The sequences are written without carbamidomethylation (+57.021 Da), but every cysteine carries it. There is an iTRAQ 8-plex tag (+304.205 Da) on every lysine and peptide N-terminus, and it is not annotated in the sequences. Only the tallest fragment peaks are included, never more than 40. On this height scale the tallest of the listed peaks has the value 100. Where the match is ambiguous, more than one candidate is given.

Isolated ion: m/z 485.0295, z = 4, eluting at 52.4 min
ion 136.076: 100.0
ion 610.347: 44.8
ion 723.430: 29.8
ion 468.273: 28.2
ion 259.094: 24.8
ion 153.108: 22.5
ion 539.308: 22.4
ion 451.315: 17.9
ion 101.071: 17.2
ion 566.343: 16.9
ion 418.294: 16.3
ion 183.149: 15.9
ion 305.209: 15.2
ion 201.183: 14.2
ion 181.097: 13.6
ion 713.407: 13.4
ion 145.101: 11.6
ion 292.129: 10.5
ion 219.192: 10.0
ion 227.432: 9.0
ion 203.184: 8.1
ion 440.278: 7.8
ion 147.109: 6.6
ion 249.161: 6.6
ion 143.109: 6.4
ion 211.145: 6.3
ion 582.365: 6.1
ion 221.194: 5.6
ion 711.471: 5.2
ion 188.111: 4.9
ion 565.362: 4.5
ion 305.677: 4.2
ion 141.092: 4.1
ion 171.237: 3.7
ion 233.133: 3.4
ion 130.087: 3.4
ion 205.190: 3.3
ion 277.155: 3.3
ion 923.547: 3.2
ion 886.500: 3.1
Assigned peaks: imm. Y (136.08), b3 (610.35), b4 (723.43), b1 (468.27), b2 (539.31), y1 (451.32), imm. Q (101.07), y2 (566.34), int. PL-CO (183.15), tag ion (305.21), y3 (713.41), int. YQ (292.13), a1 (440.28), int. LY-CO (249.16), int. PL (211.15), int. LY (277.16), y5 (923.55), b5 (886.50)
Ranked matches:
* YAALYQPLFDK (confidence 99%)
PTMs: only the fixed ones | Molecular formula: C79[13C]14H141N19[15N]2O23 | Intensity explained: 65% | Bond coverage: 9 of 10 | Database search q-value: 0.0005

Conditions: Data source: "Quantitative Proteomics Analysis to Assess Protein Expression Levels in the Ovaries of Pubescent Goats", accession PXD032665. This sample is of Capra hircus origin. Sample details: strain: Anhui white goat; material: ovary; itraq mix: prepubertal and pubertal ovaries. The protein sample was treated with trypsin for digestion. Measurements were performed with Q Exactive HF as the instrument.